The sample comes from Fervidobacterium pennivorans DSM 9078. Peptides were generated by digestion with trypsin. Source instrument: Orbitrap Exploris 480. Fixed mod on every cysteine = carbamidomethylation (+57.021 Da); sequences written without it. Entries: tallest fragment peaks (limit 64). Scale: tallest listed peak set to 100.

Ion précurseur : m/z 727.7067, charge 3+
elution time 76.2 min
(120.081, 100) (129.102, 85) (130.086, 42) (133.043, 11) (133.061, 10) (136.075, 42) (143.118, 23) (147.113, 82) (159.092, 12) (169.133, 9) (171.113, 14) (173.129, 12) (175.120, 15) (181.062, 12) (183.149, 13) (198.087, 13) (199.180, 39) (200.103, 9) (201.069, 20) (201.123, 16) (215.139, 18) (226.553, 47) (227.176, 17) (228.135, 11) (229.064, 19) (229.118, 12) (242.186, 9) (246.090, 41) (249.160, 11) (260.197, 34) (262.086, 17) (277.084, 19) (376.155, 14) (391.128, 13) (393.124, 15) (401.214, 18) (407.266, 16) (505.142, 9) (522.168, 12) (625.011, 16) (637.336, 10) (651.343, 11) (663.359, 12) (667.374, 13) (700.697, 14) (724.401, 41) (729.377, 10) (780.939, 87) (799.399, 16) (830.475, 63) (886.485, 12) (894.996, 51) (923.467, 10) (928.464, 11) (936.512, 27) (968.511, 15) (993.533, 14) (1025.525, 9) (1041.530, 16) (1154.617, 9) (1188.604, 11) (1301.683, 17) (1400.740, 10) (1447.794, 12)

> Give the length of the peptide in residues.
It has 18 residues.

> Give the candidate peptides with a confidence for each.
MNM[Oxidation]EVLNSQALREELFIK
Certainty: high, 99%
Close rivals: n/a

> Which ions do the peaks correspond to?
120.081 is F immonium | 129.102 is y1-H2O | 130.086 is y1-NH3 | 147.113 is y1 | 200.103 is int. QA | 201.123 is int. EV-CO | 228.135 is int. LN | 229.064 is b2-NH3 | 229.118 is int. EV | 242.186 is y2-H2O | 246.090 is b2 | 260.197 is y2 | 262.086 is int. NM[Oxidation] | 277.084 is int. M[Oxidation]E | 376.155 is int. M[Oxidation]EV | 391.128 is int. NM[Oxidation]E | 393.124 is b3 | 407.266 is y3 | 505.142 is b4-NH3 | 522.168 is b4 | 667.374 is y11^2 | 724.401 is y12^2 | 780.939 is y13^2 | 830.475 is y14^2 | 886.485 is y15-NH3^2 | 894.996 is y15^2 | 936.512 is y16-CH4SO^2 | 968.511 is y16^2 | 993.533 is y17-CH4SO^2 | 1025.525 is y17^2 | 1447.794 is y12

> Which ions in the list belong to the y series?
y1, y2, y3, y11, y12, y13, y14, y15, y16 and y17.